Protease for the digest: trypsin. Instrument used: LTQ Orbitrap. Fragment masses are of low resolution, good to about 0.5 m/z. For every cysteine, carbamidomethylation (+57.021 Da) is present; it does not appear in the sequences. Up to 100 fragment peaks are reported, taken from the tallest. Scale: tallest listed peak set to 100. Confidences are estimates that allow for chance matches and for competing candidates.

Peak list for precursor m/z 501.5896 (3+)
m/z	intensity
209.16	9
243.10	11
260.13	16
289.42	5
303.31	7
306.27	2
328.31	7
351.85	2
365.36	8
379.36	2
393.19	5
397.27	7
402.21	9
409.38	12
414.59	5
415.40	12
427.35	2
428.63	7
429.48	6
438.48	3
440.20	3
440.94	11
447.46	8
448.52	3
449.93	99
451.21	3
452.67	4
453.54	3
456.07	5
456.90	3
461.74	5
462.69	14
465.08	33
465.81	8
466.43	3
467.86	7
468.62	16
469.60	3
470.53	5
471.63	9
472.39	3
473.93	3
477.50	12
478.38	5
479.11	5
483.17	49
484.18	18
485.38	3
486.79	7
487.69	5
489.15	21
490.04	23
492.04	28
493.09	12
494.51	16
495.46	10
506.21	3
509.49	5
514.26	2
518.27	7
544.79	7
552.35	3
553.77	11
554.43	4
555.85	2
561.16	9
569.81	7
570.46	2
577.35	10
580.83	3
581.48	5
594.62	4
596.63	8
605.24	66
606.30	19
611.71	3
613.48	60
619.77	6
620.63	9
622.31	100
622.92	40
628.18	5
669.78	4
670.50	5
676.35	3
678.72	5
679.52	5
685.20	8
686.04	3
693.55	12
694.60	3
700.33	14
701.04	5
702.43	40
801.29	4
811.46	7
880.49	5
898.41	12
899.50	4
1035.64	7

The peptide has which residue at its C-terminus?
Lysine, symbol K.

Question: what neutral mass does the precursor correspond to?
1501.747 Da. Working: subtract the proton mass 1.00728 from the m/z, then multiply by 3.

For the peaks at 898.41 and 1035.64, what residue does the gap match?
Peak-to-peak difference 137.23; matches histidine (H), residue mass 137.06.

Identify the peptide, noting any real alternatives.
VCHAHPTLSEAFK(+6.02)
Estimated confidence: almost certain
Runners-up: -

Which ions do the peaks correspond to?
y6: 700.33
y8 +PT: 898.41
y8++: 449.93
y9 +H: 1035.64
y10++ +A: 553.77
y11++ +H: 622.31
y11+++: 415.40
b2 +VC: 260.13
b3 +H: 397.27
b5 +AH: 605.24
y8-H2O++: 440.94
y11-H2O++: 613.48
y12-H2O++: 693.55
a5: 577.35
b7++ or b11+++: 402.21
y12++ or b6: 702.43
b5 M+1: 606.30
y8 M+1: 899.50

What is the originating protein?
Dihydrolipoyl dehydrogenase, mitochondrial (LPD1, P09624), residues 474 to 486.

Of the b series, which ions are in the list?
b2, b3 and b5.

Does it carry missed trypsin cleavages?
No site was missed.